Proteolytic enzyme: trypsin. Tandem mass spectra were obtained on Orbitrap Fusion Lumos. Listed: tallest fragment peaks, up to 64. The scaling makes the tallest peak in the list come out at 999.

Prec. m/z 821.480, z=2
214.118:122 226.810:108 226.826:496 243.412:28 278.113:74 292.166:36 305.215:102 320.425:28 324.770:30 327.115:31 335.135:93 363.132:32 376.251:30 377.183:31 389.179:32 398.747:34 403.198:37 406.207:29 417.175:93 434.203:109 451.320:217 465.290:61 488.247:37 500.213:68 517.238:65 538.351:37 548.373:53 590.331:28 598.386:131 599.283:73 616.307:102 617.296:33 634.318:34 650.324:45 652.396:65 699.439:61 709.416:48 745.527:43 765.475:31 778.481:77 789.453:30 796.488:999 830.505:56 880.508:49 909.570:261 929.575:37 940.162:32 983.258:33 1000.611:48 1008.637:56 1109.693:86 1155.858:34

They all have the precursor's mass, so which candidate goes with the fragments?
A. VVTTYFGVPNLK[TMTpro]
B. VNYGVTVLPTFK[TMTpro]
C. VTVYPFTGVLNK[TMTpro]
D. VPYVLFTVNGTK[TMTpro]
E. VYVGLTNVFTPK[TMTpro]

The peptide is VNYGVTVLPTFK[TMTpro] (B). b and y ions with a match: 1 for A, 11 for B, 1 for C, 1 for D and 3 for E.

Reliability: confident, 99%
Peaks accounted for: 796.49 y_4+, 909.57 y_5+, 451.32 y_1+, 598.39 y_2+, 214.12 b_2+, 434.20 b_4+, 616.31 b_6-H2O+, 305.22 tag ion, 417.18 b_4-NH3+, 335.14 internal NYG, 1109.69 y_7+, 778.48 y_4-H2O+, 278.11 internal NY, 699.44 y_3+, 1008.64 y_6+, 634.32 b_6+, 617.30 b_6-NH3+, 377.18 b_3+, 406.21 a_4+